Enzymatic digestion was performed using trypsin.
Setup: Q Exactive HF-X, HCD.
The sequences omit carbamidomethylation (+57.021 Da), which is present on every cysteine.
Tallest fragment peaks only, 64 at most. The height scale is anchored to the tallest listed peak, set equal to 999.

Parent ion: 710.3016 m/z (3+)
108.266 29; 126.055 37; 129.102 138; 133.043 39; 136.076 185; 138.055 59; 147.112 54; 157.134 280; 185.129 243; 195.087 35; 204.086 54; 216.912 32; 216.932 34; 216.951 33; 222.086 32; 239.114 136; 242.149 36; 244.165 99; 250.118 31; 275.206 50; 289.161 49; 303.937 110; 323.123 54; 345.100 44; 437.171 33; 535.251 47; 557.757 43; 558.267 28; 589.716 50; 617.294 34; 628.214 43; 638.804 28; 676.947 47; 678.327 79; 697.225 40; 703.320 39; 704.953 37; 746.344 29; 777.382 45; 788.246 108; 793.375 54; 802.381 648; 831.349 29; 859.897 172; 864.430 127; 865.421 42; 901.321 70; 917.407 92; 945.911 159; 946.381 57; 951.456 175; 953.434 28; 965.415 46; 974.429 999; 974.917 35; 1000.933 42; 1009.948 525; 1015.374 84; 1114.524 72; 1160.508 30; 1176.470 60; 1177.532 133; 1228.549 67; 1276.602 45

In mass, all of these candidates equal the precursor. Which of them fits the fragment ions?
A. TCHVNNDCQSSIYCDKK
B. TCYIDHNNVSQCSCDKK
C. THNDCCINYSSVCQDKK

Result: C, THNDCCINYSSVCQDKK.

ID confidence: 99%
Peaks accounted for:
m/z 136.076: Imm-Y
m/z 951.456: y8
m/z 945.911: y15²⁺
m/z 129.102: y1-H2O
m/z 239.114: b2
m/z 864.430: y7
m/z 788.246: b6
m/z 1015.374: b8
m/z 678.327: y5
m/z 1114.524: y9
m/z 901.321: b7
m/z 1228.549: y10
m/z 147.112: y1
m/z 275.206: y2
m/z 589.716: b9²⁺
m/z 777.382: y6
m/z 557.757: y9²⁺
m/z 628.214: b5
m/z 133.043: Imm-C(cam)
m/z 831.349: y13²⁺